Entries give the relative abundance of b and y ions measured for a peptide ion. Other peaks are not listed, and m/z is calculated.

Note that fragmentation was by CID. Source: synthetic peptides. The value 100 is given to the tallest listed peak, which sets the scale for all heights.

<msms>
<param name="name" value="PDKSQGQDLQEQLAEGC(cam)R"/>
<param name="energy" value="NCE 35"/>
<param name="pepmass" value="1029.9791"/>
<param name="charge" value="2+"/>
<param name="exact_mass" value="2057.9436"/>
<mz_values>335.150 341.182 392.171 428.214 485.235 521.214 549.265 556.273 592.251 602.293 613.294 705.335 734.357 741.353 752.346 816.376 833.393 834.397 856.380 859.892 862.908 923.939 942.923 962.436 969.464 981.453 1090.495 1097.522 1203.579 1226.565 1318.606 1354.623 1446.664 1467.707 1503.686 1538.745 1631.744 1667.787 1718.776 1724.809 1846.871 1884.839 1961.898</mz_values>
<intensity_values>1.56 4.69 20.13 3.67 0.30 13.07 0.30 4.84 22.61 0.42 2.60 21.26 0.29 11.06 0.66 6.71 28.32 4.59 33.94 2.48 0.08 100.00 1.34 28.12 12.85 11.26 27.73 12.76 71.97 17.46 33.72 10.23 9.01 18.68 37.55 14.34 7.46 21.96 24.77 2.09 0.23 4.02 0.59</intensity_values>
<ion>"y2" "b3" "y3" "b4" "b9++" "y4" "b10++" "b5" "y5" "y10++" "b6" "y6" "b13++" "b7" "y13++" "y14++" "y7" "b15++" "b8" "y15++" "b16++" "y16++" "b17++" "y8" "b9" "y17++" "y9" "b10" "y10" "b11" "y11" "b12" "y12" "b13" "y13" "b14" "y14" "b15" "y15" "b16" "y16" "b17" "y17"</ion>
</msms>

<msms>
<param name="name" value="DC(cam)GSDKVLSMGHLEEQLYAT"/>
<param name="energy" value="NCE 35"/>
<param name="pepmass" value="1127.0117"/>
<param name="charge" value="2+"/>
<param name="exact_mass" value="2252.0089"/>
<mz_values>333.086 354.166 420.118 467.250 535.145 547.236 575.747 580.783 595.309 644.276 646.303 663.240 700.818 724.351 746.361 762.309 765.340 829.861 853.394 859.943 875.393 893.890 917.456 950.432 960.972 962.425 966.478 989.483 1031.964 1067.483 1069.498 1093.465 1103.537 1150.487 1160.558 1287.546 1291.599 1378.631 1400.630 1491.715 1529.672 1590.783 1658.715 1718.878 1786.773 1833.905 1899.858 1920.937 1977.959</mz_values>
<intensity_values>0.18 0.28 1.65 0.78 5.67 0.18 0.54 0.11 1.64 1.69 1.48 5.43 1.05 1.32 0.62 13.17 3.72 3.67 1.24 2.67 27.12 31.42 2.05 45.39 2.78 8.54 4.33 7.16 77.78 100.00 30.15 13.82 5.90 2.34 13.07 8.83 7.34 20.80 13.70 8.79 11.35 3.61 7.29 2.70 2.62 0.47 1.60 0.08 0.08</intensity_values>
<ion>"b3" "y3" "b4" "y4" "b5" "b10++" "b11++" "y10++" "y5" "b12++" "y11++" "b6" "b13++" "y6" "y13++" "b7" "b14++" "b15++" "y7" "y15++" "b8" "b16++" "y16++" "b17++" "y17++" "b9" "y8" "y18++" "b18++" "b19++" "y19++" "b10" "y9" "b11" "y10" "b12" "y11" "y12" "b13" "y13" "b14" "y14" "b15" "y15" "b16" "y16" "b17" "y17" "y18"</ion>
</msms>

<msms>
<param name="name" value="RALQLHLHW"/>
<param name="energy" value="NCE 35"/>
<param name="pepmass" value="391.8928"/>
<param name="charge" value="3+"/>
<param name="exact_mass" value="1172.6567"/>
<mz_values>171.118 205.097 228.124 228.146 235.148 296.653 341.230 342.156 353.195 360.219 416.761 455.240 469.288 473.767 485.291 509.285 582.372 592.299 705.383 719.431 832.515 833.442 946.526</mz_values>
<intensity_values>0.92 52.15 9.36 9.36 7.34 12.66 10.63 12.93 13.23 22.68 11.06 15.52 25.59 10.42 100.00 2.62 18.15 15.44 5.08 3.44 20.73 10.02 0.34</intensity_values>
<ion>"b3++" "y1" "y3++" "b2" "b4++" "y4++" "b3" "y2" "y5++" "b6++" "b7++" "y3" "b4" "y7++" "b8++" "y8++" "b5" "y4" "y5" "b6" "b7" "y6" "y7"</ion>
</msms>

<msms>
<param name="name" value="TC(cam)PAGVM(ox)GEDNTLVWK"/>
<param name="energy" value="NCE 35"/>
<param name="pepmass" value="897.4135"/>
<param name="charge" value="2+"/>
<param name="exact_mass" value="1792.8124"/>
<mz_values>262.086 333.192 359.138 430.175 432.261 487.197 531.267 545.345 586.265 604.784 646.392 654.319 682.829 718.348 733.301 760.435 766.874 790.322 846.890 875.462 919.365 1004.505 1034.392 1061.526 1148.435 1208.562 1249.482 1307.630 1362.566 1364.651 1435.689 1461.635 1532.741 1647.714</mz_values>
<intensity_values>0.55 3.40 0.39 1.23 1.88 0.63 0.12 0.89 2.07 0.10 0.73 0.34 0.71 0.89 1.73 1.98 100.00 1.06 2.60 2.76 1.85 0.73 1.16 6.62 0.36 9.51 1.49 1.93 1.61 6.43 1.54 4.24 6.70 1.11</intensity_values>
<ion>"b2" "y2" "b3" "b4" "y3" "b5" "y9++" "y4" "b6" "y10++" "y5" "y11++" "y12++" "y13++" "b7" "y6" "y14++" "b8" "y15++" "y7" "b9" "y8" "b10" "y9" "b11" "y10" "b12" "y11" "b13" "y12" "y13" "b14" "y14" "b15"</ion>
</msms>

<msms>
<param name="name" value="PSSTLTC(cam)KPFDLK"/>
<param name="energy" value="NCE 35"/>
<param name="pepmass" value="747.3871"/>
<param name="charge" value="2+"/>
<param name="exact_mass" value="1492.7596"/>
<mz_values>260.197 272.124 373.172 374.224 375.224 438.218 454.239 486.256 504.763 522.292 560.279 587.304 617.792 619.345 674.334 698.861 875.429 907.471 972.482 1008.518 1119.550 1121.602 1222.650 1234.577 1309.682 1347.661</mz_values>
<intensity_values>81.20 8.25 11.65 12.13 23.45 3.36 3.88 19.14 7.42 7.48 3.71 10.46 13.96 100.00 22.00 10.70 38.06 30.10 1.86 57.76 6.10 19.56 4.54 63.04 1.00 3.37</intensity_values>
<ion>"y2" "b3" "b4" "y6++" "y3" "b8++" "y7++" "b5" "y8++" "y4" "b10++" "b6" "b11++" "y5" "b12++" "y12++" "b8" "y7" "b9" "y8" "b10" "y9" "y10" "b11" "y11" "b12"</ion>
</msms>

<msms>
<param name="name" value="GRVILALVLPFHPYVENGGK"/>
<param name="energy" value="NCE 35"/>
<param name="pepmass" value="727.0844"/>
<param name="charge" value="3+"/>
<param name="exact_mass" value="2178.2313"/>
<mz_values>214.130 261.156 270.187 302.158 305.705 313.198 362.247 375.199 411.782 426.282 432.217 468.324 500.746 504.241 539.366 574.280 590.384 603.310 610.404 622.807 658.914 679.349 723.488 766.373 785.425 788.972 820.943 822.556 838.506 863.426 877.485 903.027 935.640 960.049 983.562 988.559 1000.485 1017.070 1032.693 1061.612 1147.553 1179.761 1244.606 1316.820 1357.690 1456.758 1569.842 1753.964</mz_values>
<intensity_values>0.83 3.14 0.83 0.54 1.17 1.67 4.74 7.66 8.27 3.17 6.26 5.41 11.57 3.17 3.57 2.82 2.80 7.37 11.77 39.67 21.14 9.84 0.14 8.75 2.82 7.07 4.29 46.00 4.88 100.00 3.32 18.38 72.12 4.77 10.18 6.78 13.00 9.69 2.23 0.93 3.91 25.88 35.94 4.11 1.35 0.47 0.15 0.11</intensity_values>
<ion>"b2" "y3" "b5++" "y6++" "b6++" "b3" "b7++" "y4" "b8++" "b4" "y8++" "b9++" "y9++" "y5" "b5" "y10++" "b11++" "y6" "b6" "y11++" "b12++" "y12++" "b7" "y7" "y14++" "b14++" "y15++" "b8" "b15++" "y8" "y16++" "b16++" "b9" "b17++" "y18++" "b18++" "y9" "b19++" "b10" "y19++" "y10" "b11" "y11" "b12" "y12" "y13" "y14" "y16"</ion>
</msms>

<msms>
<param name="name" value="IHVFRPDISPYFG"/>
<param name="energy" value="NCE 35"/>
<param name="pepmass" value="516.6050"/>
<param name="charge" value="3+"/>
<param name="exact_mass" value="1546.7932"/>
<mz_values>223.108 249.147 251.150 327.198 350.219 386.171 433.238 483.224 526.264 533.296 570.256 581.822 649.332 653.388 663.354 683.340 736.888 750.441 798.367 865.468 895.420 978.552 1065.584 1325.700</mz_values>
<intensity_values>14.44 0.16 0.23 0.19 0.21 0.28 0.75 1.09 0.05 2.15 0.12 2.82 2.52 0.26 100.00 0.07 11.25 0.02 0.04 0.11 0.02 0.17 0.13 0.01</intensity_values>
<ion>"y2" "b4++" "b2" "b5++" "b3" "y3" "b7++" "y4" "y9++" "b9++" "y5" "b10++" "y11++" "b5" "b11++" "y6" "b12++" "b6" "y7" "b7" "y8" "b8" "b9" "b11"</ion>
</msms>

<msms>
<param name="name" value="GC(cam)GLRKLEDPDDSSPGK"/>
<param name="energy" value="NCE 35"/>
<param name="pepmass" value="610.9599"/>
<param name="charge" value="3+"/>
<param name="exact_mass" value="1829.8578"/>
<mz_values>204.134 218.059 238.129 272.637 275.081 295.643 301.187 336.684 353.156 388.165 388.219 393.226 401.682 457.747 459.196 475.251 515.261 544.266 563.787 580.259 590.278 621.301 644.307 672.361 678.814 705.305 722.330 722.357 765.846 778.899 785.445 802.358 807.410 814.373 842.883 887.425 914.488 917.385 1029.515 1046.427 1126.567 1159.511 1241.594 1287.606 1356.621 1443.653 1443.707</mz_values>
<intensity_values>1.50 3.18 0.05 0.48 1.61 0.32 17.20 0.47 0.40 3.14 3.14 7.00 19.31 7.93 3.07 20.51 100.00 3.96 2.29 1.20 12.74 6.34 1.11 5.58 43.80 7.18 3.79 3.79 17.09 2.37 4.57 96.04 17.72 2.08 7.01 0.29 3.83 8.86 19.48 2.86 0.12 0.69 0.14 0.10 0.06 0.06 0.06</intensity_values>
<ion>"y2" "b2" "y5++" "b5++" "b3" "y6++" "y3" "b6++" "y7++" "b4" "y4" "b7++" "y8++" "b8++" "y9++" "y5" "b9++" "b5" "b10++" "y11++" "y6" "b11++" "y12++" "b6" "b12++" "y7" "b13++" "y13++" "b14++" "y14++" "b7" "y8" "y15++" "b15++" "b16++" "y16++" "b8" "y9" "b9" "y10" "b10" "y11" "b11" "y12" "b12" "b13" "y13"</ion>
</msms>

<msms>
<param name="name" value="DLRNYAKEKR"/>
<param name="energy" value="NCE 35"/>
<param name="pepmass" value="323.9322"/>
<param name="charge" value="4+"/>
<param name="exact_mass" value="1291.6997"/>
<mz_values>152.111 175.119 193.113 211.134 216.632 229.118 250.135 265.489 280.679 303.214 303.503 316.198 330.838 331.666 355.537 367.185 373.537 385.219 393.232 397.730 431.233 432.257 454.751 495.754 499.262 532.802 560.352 589.344 631.389 662.326 733.363</mz_values>
<intensity_values>0.47 4.92 2.01 0.31 0.41 4.46 1.66 9.29 4.75 3.13 3.13 23.95 0.26 1.26 100.00 1.57 0.70 1.80 14.27 15.47 0.44 1.86 6.22 0.40 3.11 0.03 0.29 0.08 0.07 0.06 0.01</intensity_values>
<ion>"y2++" "y1" "b3++" "y5+++" "y3++" "b2" "b4++" "y6+++" "y4++" "y2" "y7+++" "y5++" "b8+++" "b5++" "y8+++" "b6++" "b9+++" "b3" "y9+++" "y6++" "b7++" "y3" "y7++" "b8++" "b4" "y8++" "y4" "y9++" "y5" "b5" "b6"</ion>
</msms>

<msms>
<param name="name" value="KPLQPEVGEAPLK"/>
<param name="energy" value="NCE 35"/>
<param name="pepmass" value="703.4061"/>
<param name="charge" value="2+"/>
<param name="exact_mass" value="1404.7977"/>
<mz_values>226.155 260.197 339.239 347.200 357.213 357.250 428.287 467.298 470.261 489.766 525.285 534.290 557.329 564.350 573.811 590.832 614.351 630.353 639.359 693.393 713.419 792.461 842.462 849.483 939.515 978.525 1049.563 1067.573 1146.615 1180.657 1259.699 1277.710</mz_values>
<intensity_values>3.45 1.09 14.45 0.08 20.45 20.45 30.03 8.11 2.01 0.19 7.04 1.01 1.48 2.63 2.53 0.64 10.06 3.33 22.72 6.80 6.70 5.21 1.77 1.73 100.00 32.96 40.45 22.85 0.60 20.21 12.08 14.25</intensity_values>
<ion>"b2" "y2" "b3" "b6++" "y7++" "y3" "y4" "b4" "y9++" "b9++" "b10++" "y10++" "y5" "b5" "b11++" "y11++" "y6" "b12++" "y12++" "b6" "y7" "b7" "y8" "b8" "y9" "b9" "b10" "y10" "b11" "y11" "b12" "y12"</ion>
</msms>

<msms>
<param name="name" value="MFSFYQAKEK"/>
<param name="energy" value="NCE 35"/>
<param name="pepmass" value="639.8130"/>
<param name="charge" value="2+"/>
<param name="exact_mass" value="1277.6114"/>
<mz_values>276.155 279.116 302.177 366.148 383.708 404.250 457.243 475.287 500.759 502.239 513.217 574.293 603.346 676.280 766.409 804.339 875.376 913.478 1000.510 1003.471 1132.513 1147.578</mz_values>
<intensity_values>7.33 16.39 0.18 15.31 2.66 6.40 8.58 16.21 67.48 1.83 1.47 45.26 23.88 3.43 47.90 3.53 5.99 30.57 100.00 5.32 14.55 12.17</intensity_values>
<ion>"y2" "b2" "y5++" "b3" "y6++" "y3" "y7++" "y4" "y8++" "b8++" "b4" "y9++" "y5" "b5" "y6" "b6" "b7" "y7" "y8" "b8" "b9" "y9"</ion>
</msms>

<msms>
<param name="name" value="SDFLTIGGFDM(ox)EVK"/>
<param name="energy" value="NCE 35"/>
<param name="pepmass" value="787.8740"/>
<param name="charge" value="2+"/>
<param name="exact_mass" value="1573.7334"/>
<mz_values>246.181 350.135 375.224 449.702 463.219 506.244 522.259 556.768 564.266 613.310 637.286 677.350 686.844 734.372 744.358 791.393 841.376 898.398 938.462 1011.482 1053.489 1112.529 1200.524 1225.613 1329.567 1372.682 1428.635</mz_values>
<intensity_values>1.30 7.12 1.83 2.42 10.18 0.20 6.68 1.77 8.04 6.64 9.36 18.37 15.71 12.87 5.61 0.13 36.67 100.00 4.77 27.66 2.43 30.44 3.14 5.67 5.82 0.60 17.80</intensity_values>
<ion>"y2" "b3" "y3" "y8++" "b4" "y9++" "y4" "y10++" "b5" "y11++" "y5" "b6" "y12++" "b7" "y13++" "b8" "y7" "y8" "b9" "y9" "b10" "y10" "b11" "y11" "b12" "y12" "b13"</ion>
</msms>

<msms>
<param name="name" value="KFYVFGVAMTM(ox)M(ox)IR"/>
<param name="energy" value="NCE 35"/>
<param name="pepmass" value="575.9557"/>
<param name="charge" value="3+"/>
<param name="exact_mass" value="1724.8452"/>
<mz_values>175.119 218.123 220.121 276.171 288.203 291.641 342.164 343.189 371.700 407.685 421.234 435.238 439.234 443.203 456.753 492.737 521.248 522.273 538.302 582.274 594.782 644.317 646.314 683.321 685.371 719.832 725.848 742.392 776.374 799.382 814.362 841.461 885.399 912.498 984.468 1041.489 1043.538 1144.586 1188.557</mz_values>
<intensity_values>17.18 0.28 0.30 4.58 14.16 3.50 33.50 4.27 4.54 53.08 39.45 39.60 2.88 56.93 62.40 4.43 9.95 30.62 24.72 24.29 6.38 2.65 17.85 95.36 23.43 27.56 4.63 53.22 100.00 12.24 65.14 82.28 25.17 57.86 0.54 0.41 9.58 2.41 0.16</intensity_values>
<ion>"y1" "y3++" "b3++" "b2" "y2" "y4++" "y5++" "b5++" "b6++" "y6++" "b7++" "y3" "b3" "y7++" "b8++" "y8++" "y9++" "b9++" "b4" "y4" "y10++" "y11++" "b11++" "y5" "b5" "b12++" "y12++" "b6" "b13++" "y13++" "y6" "b7" "y7" "b8" "y8" "y9" "b9" "b10" "y10"</ion>
</msms>